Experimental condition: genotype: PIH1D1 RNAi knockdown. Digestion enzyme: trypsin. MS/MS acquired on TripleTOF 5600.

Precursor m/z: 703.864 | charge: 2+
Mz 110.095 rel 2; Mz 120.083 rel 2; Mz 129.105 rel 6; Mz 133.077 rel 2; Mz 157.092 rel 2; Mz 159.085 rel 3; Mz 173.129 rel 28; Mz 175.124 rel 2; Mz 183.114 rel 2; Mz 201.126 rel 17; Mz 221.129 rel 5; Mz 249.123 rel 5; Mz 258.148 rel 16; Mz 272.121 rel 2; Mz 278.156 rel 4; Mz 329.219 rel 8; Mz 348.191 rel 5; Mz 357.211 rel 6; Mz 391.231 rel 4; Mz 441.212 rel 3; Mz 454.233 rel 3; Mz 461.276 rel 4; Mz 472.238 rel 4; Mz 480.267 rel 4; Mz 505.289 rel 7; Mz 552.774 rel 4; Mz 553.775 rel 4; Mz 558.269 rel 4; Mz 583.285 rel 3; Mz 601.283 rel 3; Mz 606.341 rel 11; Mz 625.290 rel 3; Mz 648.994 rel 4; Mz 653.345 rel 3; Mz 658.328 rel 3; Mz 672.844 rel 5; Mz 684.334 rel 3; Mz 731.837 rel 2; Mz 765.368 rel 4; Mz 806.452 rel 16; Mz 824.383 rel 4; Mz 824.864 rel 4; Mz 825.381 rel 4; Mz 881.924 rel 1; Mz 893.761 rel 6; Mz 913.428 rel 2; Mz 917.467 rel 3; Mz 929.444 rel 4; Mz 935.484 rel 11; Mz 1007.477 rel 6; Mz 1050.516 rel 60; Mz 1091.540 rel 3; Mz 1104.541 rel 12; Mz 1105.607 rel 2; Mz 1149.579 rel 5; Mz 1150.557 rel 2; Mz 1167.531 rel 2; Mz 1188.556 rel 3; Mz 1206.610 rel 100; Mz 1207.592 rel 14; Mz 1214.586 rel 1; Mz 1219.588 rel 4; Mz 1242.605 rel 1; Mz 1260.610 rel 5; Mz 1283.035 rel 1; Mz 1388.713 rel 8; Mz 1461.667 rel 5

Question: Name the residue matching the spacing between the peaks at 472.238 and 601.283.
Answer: Spacing 129.045 -> glutamate (E), residue mass 129.043.

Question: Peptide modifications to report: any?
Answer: No modifications to list.

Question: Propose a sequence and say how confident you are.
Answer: TVGVDETVTNLMK (confident, 99%)

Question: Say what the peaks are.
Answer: y2 = 278.156 | y3 = 391.231 | y4 = 505.289 | y5 = 606.341 | y7 = 806.452 | y8 = 935.484 | y9 = 1050.516 | y10 = 1149.579 | y11 = 1206.610 | y12^2 = 653.345 | b2 = 201.126 | b3 = 258.148 | b4 = 357.211 | b5 = 472.238 | b6 = 601.283 | b12 = 1260.610 | y1-H2O = 129.105 | y8-H2O = 917.467 | y11-H2O = 1188.556 | b2-H2O = 183.114 | b5-H2O = 454.233 | b6-H2O = 583.285 | b7-H2O = 684.334 | b12-H2O = 1242.605 | a2 = 173.129 | a4 = 329.219 | int GVD = 272.121
Probable co-eluting peptide: TFVLWGGENPPTAEEAPHR/3 at m/z 703.34, with y1 = 175.124 | b2 = 249.123 | b3 = 348.191 | b4 = 461.276 | y4 = 480.267 | y10 = 1104.541 | y14 = 1461.667